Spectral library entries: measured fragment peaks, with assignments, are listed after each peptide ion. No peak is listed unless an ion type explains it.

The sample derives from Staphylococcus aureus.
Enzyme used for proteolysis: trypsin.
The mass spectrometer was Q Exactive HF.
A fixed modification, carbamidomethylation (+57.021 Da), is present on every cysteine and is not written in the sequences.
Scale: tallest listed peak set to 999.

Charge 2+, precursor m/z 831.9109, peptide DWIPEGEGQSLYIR
136.076	118	imm Y
158.092	26	y1-NH3+
159.092	41	imm W
175.119	171	y1+
187.072	26	int. EG
199.108	233	int. PE-CO
227.103	166	int. PE
271.177	27	y2-NH3+
274.119	724	a2+
284.103	278	b2-H2O+
284.124	94	int. PEG
288.203	53	y2+
302.114	719	b2+
413.167	69	int. PEGE
434.241	20	y3-NH3+
451.267	85	y3+
564.352	41	y4+
598.249	33	int. PEGEGQ
615.809	21	y11-H2O++
624.815	121	y11++
651.382	111	y5+
779.442	32	y6+
836.463	296	y7+
965.504	67	y8+
1005.508	27	y9-NH3+
1022.527	511	y9+
1133.557	38	y10-H2O+
1151.570	209	y10+
1230.613	56	y11-H2O+
1231.603	60	y11-NH3+
1248.623	999	y11+
1361.708	26	y12+
Chance of being right: 0.99

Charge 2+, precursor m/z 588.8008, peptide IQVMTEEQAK
84.045	100	imm E-H2O
84.081	139	imm K-NH3
86.097	999	imm L/I
101.071	72	imm Q
102.055	34	imm E
104.053	188	imm M
129.102	163	y1-H2O+
130.086	99	y1-NH3+
147.113	139	y1+
200.140	67	y2-H2O+
203.103	44	int. TE-CO
203.121	34	int. VM-CO
205.101	30	int. MT-CO
213.087	65	int. TE-H2O
215.085	30	int. MT-H2O
218.150	65	y2+
225.124	135	b2-NH3+
228.135	44	int. QV
231.098	96	int. TE
231.116	30	int. VM
233.096	34	int. MT
240.098	30	int. EQ-H2O
242.150	395	b2+
258.108	45	int. EQ
328.198	60	y3-H2O+
329.182	86	y3-NH3+
341.218	44	b3+
346.209	66	y3+
360.140	57	int. TEE
387.153	29	int. EEQ
457.240	40	y4-H2O+
475.251	83	y4+
488.199	29	int. TEEQ
491.179	31	int. MTEE
604.293	45	y5+
705.342	99	y6+
836.383	106	y7+
935.448	78	y8+
Chance of being right: 0.99

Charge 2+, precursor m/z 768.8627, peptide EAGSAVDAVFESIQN
120.081	561	imm F
133.061	279	y1+
183.076	123	b2-H2O+
198.087	126	int. AGS-H2O
201.087	72	b2+
216.098	82	int. AGS
243.109	999	y2-H2O+
244.093	681	y2-NH3+
261.119	441	y2+
286.140	226	int. AVD
287.136	63	int. AGSA
327.130	156	b4-H2O+
329.181	120	int. SIQ
346.140	365	int. FES-H2O
357.177	125	y3-NH3+
364.150	165	int. FES
398.167	288	b5-H2O+
416.177	85	b5+
444.209	71	y4-NH3+
497.236	200	b6-H2O+
515.246	68	b6+
612.261	143	b7-H2O+
630.272	85	b7+
683.299	270	b8-H2O+
701.310	202	b8+
782.367	147	b9-H2O+
800.378	125	b9+
Chance of being right: 0.99

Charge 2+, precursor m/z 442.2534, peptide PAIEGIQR
70.066	999	imm P
84.045	83	imm E-H2O
86.097	838	imm L/I
101.071	33	imm Q
102.055	114	imm E
112.087	40	imm R-NH3
141.102	495	a2+
157.134	73	int. AI-CO
158.093	43	y1-NH3+
169.097	501	b2+
175.119	243	y1+
185.129	37	int. AI
215.139	38	int. IE-CO
243.134	47	int. IE
286.151	85	y2-NH3+
300.156	39	int. IEG
473.283	208	y4+
602.328	159	y5+
715.410	127	y6+
786.447	69	y7+
Chance of being right: 0.99